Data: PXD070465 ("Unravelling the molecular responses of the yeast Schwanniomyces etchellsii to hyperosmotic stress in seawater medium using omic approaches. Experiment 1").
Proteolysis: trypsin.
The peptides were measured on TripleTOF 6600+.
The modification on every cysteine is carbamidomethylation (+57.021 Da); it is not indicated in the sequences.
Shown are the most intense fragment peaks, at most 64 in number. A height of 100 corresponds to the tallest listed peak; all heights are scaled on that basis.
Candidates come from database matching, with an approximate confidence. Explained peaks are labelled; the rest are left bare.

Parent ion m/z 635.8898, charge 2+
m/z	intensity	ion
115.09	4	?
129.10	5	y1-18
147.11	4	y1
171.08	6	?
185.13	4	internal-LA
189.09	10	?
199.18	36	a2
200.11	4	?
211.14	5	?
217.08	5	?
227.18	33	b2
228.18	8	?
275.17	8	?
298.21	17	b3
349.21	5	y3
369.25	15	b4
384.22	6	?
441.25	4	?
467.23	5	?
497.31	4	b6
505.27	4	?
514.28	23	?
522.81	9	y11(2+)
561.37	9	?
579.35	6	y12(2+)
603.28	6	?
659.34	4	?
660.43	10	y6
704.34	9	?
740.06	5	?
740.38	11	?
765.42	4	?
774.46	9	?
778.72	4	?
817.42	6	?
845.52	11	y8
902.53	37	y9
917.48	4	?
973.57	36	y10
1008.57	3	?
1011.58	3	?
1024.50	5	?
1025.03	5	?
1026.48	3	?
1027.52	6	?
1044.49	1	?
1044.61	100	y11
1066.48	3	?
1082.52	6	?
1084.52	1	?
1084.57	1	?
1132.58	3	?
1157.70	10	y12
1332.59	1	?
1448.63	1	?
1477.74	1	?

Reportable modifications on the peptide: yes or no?
None.

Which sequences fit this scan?
ILAAGANVVLTTK (confident)

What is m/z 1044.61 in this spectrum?
The ion at m/z 1044.61 is y11, corresponding to the last 11 residues (AAGANVVLTTK), charge 1+.

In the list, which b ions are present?
b2, b3, b4 and b6.